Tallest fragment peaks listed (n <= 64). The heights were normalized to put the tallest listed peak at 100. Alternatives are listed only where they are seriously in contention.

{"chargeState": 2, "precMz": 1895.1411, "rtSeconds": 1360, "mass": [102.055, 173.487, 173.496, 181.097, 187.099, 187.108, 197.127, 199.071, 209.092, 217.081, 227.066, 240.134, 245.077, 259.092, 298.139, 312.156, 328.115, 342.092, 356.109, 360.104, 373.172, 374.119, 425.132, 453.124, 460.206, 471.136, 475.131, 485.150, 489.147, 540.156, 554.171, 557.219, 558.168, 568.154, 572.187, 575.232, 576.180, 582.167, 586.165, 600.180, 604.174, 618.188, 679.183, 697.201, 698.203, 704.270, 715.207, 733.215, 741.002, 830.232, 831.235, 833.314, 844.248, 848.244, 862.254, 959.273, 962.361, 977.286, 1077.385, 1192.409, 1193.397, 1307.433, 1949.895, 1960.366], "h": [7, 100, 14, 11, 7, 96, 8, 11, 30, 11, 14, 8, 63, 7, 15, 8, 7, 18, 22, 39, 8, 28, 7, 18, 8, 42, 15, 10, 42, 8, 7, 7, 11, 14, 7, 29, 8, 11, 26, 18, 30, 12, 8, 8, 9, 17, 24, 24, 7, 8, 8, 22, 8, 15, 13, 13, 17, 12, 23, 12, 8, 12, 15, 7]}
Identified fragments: 187.108: y2; 489.147: internal-EEDD; 360.104: internal-EDD; 575.232: b5; 374.119: internal-DEE; 1077.385: b9; 356.109: internal-DEE-H2O; 833.314: b7; 342.092: internal-EDD-H2O; 962.361: b8; 704.270: b6; 298.139: y3-H2O; 475.131: internal-EDDD; 1192.409: b10; 1307.433: b11; 460.206: b4; 240.134: b2-H2O; 373.172: b3; 102.055: imm. E; 557.219: b5-H2O
ID: KEDSDEEEDDDSEEDEEDDEDEDEDEDEIEPA
Match probability: 90%
PTMs: none
Molecular formula: C144H205N33O87
Precursor error: +1.2 ppm
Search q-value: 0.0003
Protein: Nucleolin (NCL, P19338)
Protein's organism: Homo sapiens
Cleavage: one end was not made by the enzyme

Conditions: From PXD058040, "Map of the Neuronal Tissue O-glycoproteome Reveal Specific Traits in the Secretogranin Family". This sample is of Homo sapiens origin. Recorded for this sample: strain: SH-SY5Y; material: conditioned culture medium (secretome); genotype: wild type; medium: serum-free RPMI. enzyme=trypsin. Fragmentation: HCD; instrument: Orbitrap Fusion.